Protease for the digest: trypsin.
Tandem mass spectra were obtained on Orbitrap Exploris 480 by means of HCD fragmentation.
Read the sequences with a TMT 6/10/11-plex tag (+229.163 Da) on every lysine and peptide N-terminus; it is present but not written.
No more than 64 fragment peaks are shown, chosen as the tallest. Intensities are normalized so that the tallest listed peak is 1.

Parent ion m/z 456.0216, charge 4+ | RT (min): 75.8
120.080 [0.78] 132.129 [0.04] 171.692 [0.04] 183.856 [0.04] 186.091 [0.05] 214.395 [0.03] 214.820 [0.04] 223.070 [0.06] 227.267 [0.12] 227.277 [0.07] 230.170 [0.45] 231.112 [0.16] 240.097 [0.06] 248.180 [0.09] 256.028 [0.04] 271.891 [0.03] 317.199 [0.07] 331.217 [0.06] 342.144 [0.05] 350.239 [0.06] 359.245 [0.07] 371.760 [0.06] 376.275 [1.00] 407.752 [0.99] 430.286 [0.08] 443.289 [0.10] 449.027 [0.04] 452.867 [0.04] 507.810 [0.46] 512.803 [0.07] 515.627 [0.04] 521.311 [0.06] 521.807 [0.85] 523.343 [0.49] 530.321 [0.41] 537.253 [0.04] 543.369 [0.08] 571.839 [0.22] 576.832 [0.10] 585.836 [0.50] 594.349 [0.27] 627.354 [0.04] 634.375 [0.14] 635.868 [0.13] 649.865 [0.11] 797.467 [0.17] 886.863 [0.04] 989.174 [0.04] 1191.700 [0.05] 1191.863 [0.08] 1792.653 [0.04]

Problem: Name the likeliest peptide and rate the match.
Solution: TVIRDVEQQFK
Certainty: very strong, 99%

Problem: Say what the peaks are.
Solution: 376.275 (y1), 523.343 (y2), 331.217 (b1), 430.286 (b2), 543.369 (b3), 350.239 (b4(2+)), 407.752 (b5(2+)), 521.807 (b7(2+)), 585.836 (b8(2+)), 649.865 (b9(2+)), 359.245 (y1-NH3), 634.375 (y3-NH3), 797.467 (b5-NH3), 512.803 (b7-H2O(2+)), 576.832 (b8-H2O(2+)), 120.080 (imm F), 230.170 (whole tag)

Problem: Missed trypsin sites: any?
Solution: The missed-cleavage count is 1, with no cut after R4.

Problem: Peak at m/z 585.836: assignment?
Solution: Peak m/z 585.836 -> b8(2+): the first 8 residues (TVIRDVEQ), charge 2+.

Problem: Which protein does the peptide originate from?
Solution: DNA replication licensing factor MCM6 (MCM6, Q14566), residues 163 to 173.

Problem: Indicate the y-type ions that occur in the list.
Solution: y1 and y2.